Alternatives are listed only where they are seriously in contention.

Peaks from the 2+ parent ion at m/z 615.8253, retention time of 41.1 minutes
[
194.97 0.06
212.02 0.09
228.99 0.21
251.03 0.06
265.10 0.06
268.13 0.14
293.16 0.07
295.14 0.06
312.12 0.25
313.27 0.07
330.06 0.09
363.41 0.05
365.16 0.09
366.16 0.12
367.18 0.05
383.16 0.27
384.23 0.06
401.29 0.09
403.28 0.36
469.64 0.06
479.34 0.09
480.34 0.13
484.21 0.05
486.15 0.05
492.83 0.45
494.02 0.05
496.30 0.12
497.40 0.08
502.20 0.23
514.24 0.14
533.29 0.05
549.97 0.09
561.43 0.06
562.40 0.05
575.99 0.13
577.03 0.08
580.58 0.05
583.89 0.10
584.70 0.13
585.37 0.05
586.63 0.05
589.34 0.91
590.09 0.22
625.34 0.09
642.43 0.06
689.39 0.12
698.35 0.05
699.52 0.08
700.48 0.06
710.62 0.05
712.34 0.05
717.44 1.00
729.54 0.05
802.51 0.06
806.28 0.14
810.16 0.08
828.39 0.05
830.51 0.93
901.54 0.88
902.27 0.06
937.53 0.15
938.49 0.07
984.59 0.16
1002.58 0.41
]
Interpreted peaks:
- y(3) +S(+27.99)LR, 403.28
- y(5) +SV, 589.34
- y(6) +Q, 717.44
- y(7) +L, 830.51
- y(8) +A, 901.54
- y(9) +T, 1002.58
- b(2) +NN, 228.99
- b(3) +T, 330.06
- b(4) +A, 401.29
- b(5) +L, 514.24
- b(6) +Q, 642.43
- b(8) +SV, 828.39
- y(4)-H2O, 484.21
- y(9)-H2O, 984.59
- y(9)-H2O 2+, 492.83
- y(10)-H2O 2+, 549.97
- b(2)-NH3, 212.02
- b(3)-H2O, 312.12
- b(4)-H2O, 383.16
- b(5)-H2O, 496.30
- b(6)-NH3, 625.34
- b(7)-NH3, 712.34
- y(4) or y(9) 2+, 502.20
Leading candidate: NNTALQSVS(+27.99)LR
Certainty: 0.85
PTMs: formylation on S9; Molecular formula: C50H87N17O19; Calculated mass: 1229.6364 Da; Precursor mass error: -0.3 ppm; Matched intensity: 68%; Bonds covered: 6 of 10; Neutral mass: 1229.636 Da; Stretches of unproven order: S7-V8, S9-R11

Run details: Organisms in this study: Mus musculus and Rattus norvegicus. Multi-epitope affinity purifications with many antibodies against synaptic proteins, using solubilized mouse brain membranes, were analysed by label-free MS to map trans-synaptic protein networks; IgG and target-knockout APs serve as negative controls. Knockdown of the tetraspanin T178B in cultured neurons tested its role in the Neurexin-T178-PTPR core module. Sample details: material: brain membrane fraction; genotype: NRX3 knockout; treatment: affinity purification with anti-NRX3; method: Orbitrap Elite, CID top10. Peptides were produced with trypsin as the protease. Dissociation method: CID. Fragments were measured at unit resolution, so match them within 0.5 m/z.